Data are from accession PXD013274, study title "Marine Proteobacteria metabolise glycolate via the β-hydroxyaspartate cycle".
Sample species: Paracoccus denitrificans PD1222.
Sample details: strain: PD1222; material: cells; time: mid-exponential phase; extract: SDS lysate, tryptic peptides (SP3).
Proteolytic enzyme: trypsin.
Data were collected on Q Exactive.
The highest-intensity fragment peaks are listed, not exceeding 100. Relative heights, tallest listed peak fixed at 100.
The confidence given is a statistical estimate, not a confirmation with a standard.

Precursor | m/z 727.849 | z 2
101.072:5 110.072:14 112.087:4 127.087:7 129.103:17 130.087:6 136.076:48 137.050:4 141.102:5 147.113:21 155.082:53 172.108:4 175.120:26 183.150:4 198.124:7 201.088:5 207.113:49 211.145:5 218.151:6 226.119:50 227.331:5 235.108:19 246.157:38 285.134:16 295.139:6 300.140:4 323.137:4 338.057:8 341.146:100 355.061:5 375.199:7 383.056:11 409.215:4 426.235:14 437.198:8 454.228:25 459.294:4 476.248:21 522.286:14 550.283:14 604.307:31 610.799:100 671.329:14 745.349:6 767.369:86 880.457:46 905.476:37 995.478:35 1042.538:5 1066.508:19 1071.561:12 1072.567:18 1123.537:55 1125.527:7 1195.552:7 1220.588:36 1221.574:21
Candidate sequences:
#1 YAPGADIYQTEAR (confidence 99%)
Modifications: none | Chemical formula: C64H95N17O22 | Explained intensity: 72% | Source protein: Membrane protein insertase YidC (yidC, A1B0E4) | Location: 318-330
Peak annotations: immonium Q (101.07), immonium R-NH3 (112.09), int PG-CO (127.09), immonium Y (136.08), int PG (155.08), y1 (175.12), int EA (201.09), a2 (207.11), int APG (226.12), b2 (235.11), y2 (246.16), int PGAD (341.15), y3 (375.20), int PGADI (454.23), y4 (476.25), y5 (604.31), y11^2 (610.80), y6 (767.37), y7 (880.46), y8 (995.48), y9 (1066.51), y10 (1123.54), y11 (1220.59)